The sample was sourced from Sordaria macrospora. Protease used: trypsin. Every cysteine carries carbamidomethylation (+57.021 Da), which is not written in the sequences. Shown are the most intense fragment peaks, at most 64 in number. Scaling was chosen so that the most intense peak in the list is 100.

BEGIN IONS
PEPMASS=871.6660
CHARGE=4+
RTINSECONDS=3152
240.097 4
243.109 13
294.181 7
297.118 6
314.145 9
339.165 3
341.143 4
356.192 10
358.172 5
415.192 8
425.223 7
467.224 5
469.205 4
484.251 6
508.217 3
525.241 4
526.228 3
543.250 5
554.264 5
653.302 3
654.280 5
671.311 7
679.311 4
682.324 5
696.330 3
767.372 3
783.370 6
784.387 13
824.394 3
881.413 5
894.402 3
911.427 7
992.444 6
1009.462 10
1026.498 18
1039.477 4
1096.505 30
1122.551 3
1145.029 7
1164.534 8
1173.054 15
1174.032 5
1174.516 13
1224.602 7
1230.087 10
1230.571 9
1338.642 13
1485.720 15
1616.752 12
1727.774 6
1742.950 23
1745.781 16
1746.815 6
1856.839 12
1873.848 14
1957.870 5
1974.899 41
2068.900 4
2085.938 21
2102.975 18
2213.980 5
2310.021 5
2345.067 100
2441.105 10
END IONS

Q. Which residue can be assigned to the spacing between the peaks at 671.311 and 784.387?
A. The gap amounts to 113.076; the matching residue is leucine or isoleucine (L/I) at residue mass 113.084.

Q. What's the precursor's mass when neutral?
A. Subtract 1.00728 from the m/z and multiply the result by 4: 3482.635 Da.

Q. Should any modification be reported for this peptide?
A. No, none.

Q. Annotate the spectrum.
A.
243.109	internal NQ
294.181	y2
297.118	b3-NH3
314.145	b3
356.192	internal QLN
358.172	internal QQT
415.192	b4
425.223	y3
484.251	internal QQLN
525.241	b5-H2O
526.228	b5-NH3
543.250	b5
554.264	y4
653.302	b6-H2O
654.280	b6-NH3
671.311	b6
682.324	y5
767.372	b7-NH3
783.370	y6
784.387	b7
881.413	b8-NH3
894.402	y7-NH3
911.427	y7
1009.462	b9-NH3
1026.498	b9
1039.477	y8
1096.505	y9
1122.551	b10-NH3
1164.534	y20-NH3²⁺
1224.602	y10
1338.642	y11
1485.720	y12
1616.752	y13
1727.774	y14-H2O
1745.781	y14
1856.839	y15-NH3
1873.848	y15
1957.870	y16-NH3
1974.899	y16
2085.938	y17-NH3
2102.975	y17
2213.980	y18-NH3
2345.067	y20
2441.105	y21-NH3

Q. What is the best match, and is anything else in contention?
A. GQQTQQLNQIGGQQTQEMFNKGQQTQEMFK
Estimated probability: 99%
Could also be: nothing close

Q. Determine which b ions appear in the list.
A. b3, b4, b5, b6, b7 and b9.

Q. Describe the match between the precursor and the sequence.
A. The m/z should be 871.6650 in theory, so the error is +1.2 ppm.

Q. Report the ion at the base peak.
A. m/z 2345.067 is identified as y20, representing the last 20 residues (GGQQTQEMFNKGQQTQEMFK), charge 1+.